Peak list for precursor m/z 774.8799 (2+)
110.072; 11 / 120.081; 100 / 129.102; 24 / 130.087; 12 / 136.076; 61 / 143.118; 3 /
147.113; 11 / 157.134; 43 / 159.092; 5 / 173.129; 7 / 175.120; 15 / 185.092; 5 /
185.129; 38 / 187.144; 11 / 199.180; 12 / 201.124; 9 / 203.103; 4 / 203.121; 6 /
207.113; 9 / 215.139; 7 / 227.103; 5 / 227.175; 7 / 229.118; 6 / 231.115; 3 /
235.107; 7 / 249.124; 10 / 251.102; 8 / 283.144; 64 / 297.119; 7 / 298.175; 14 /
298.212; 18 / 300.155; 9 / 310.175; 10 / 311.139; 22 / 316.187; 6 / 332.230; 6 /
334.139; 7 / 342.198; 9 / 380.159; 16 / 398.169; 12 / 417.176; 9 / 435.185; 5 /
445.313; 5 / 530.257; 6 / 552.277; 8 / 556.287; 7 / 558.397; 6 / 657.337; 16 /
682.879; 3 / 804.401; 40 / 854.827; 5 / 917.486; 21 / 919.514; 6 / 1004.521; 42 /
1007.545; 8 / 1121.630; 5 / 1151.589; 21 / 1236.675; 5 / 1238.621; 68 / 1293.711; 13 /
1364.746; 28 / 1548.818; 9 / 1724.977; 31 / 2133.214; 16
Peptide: FYSFSLFTYAFR [0.99]
Modified residues: none
Calculated monoisotopic mass: 1547.7449 Da
Precursor error: +0.2 ppm
Source protein: Uncharacterized protein (NEMVEDRAFT_v1g236715, A7RX67)
Location: 310-321
Species: Nematostella vectensis
Precursor neutral mass: 1547.745 Da
Fragment assignments: 175.120 -> y1, 556.287 -> y4, 657.337 -> y5, 804.401 -> y6, 917.486 -> y7, 1004.521 -> y8, 1151.589 -> y9, 1238.621 -> y10, 311.139 -> b2, 398.169 -> b3, 380.159 -> b3-H2O, 283.144 -> a2, 173.129 -> internal-SL-CO, 201.124 -> internal-SL, 207.113 -> internal-SF-CO, 231.115 -> internal-FT-H2O, 235.107 -> internal-SF, 249.124 -> internal-FT, 251.102 -> internal-YS, 120.081 -> F immonium, 136.076 -> Y immonium

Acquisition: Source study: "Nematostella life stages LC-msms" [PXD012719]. Taxonomy: Nematostella vectensis. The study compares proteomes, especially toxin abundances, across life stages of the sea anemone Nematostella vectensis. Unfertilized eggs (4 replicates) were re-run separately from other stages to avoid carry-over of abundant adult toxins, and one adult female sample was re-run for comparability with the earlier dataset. The proteins were cleaved with trypsin. Instrument | Q Exactive. Fragment peaks have been charge-reduced to 1+ wherever their charge could be determined.